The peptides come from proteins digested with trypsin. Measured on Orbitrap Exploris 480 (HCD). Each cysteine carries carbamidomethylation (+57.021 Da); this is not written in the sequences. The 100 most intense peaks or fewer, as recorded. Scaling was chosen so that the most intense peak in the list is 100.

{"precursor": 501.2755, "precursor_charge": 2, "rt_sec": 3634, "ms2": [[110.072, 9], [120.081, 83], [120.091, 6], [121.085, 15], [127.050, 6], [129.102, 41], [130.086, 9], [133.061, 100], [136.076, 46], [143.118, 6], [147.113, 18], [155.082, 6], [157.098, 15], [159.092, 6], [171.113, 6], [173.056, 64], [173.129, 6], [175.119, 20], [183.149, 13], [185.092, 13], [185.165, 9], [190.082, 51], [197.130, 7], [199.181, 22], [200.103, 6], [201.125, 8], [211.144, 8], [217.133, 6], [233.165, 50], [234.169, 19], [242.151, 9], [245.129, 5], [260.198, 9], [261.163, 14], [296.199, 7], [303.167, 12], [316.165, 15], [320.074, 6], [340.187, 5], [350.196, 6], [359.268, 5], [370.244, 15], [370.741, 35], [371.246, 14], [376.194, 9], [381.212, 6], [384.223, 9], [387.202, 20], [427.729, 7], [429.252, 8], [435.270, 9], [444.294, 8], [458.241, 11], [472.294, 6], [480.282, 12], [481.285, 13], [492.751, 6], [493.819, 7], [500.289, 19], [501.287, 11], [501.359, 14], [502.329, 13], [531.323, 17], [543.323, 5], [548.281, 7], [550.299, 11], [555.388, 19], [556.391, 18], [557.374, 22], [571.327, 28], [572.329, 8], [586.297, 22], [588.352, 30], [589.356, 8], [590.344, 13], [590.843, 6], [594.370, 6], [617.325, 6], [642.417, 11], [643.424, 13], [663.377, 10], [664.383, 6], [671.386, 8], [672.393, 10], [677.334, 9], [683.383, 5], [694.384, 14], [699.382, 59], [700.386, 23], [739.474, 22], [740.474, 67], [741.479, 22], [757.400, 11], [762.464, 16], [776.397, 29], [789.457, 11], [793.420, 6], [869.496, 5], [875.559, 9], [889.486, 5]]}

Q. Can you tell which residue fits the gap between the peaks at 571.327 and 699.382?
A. A residue mass of 128.059, that of glutamine (Q), matches the observed gap of 128.055.

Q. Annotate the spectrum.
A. 133.061 is y1 +N; 190.082 is y2 +G; 303.167 is y3 +I; 211.144 is b2 +LP; 429.252 is b4 +FA; 571.327 is b6 +AA; 699.382 is b7 +Q; 869.496 is b9 +IG; 173.056 is y2-NH3; 183.149 is a2; 671.386 is a7; 316.165 is int. PFA; 384.223 is int. AAQI; 387.202 is int. PFAA; 458.241 is int. PFAAA; 586.297 is int. PFAAAQ; 120.081 is immonium F; 121.085 is immonium F M+1; 572.329 is b6 M+1; 700.386 is b7 M+1

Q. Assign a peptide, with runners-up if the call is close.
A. LPFAAAQIGN
Reliability: firm, 99%

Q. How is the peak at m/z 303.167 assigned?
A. It is y3 at m/z 303.167: the last 3 residues (IGN), charge 1+.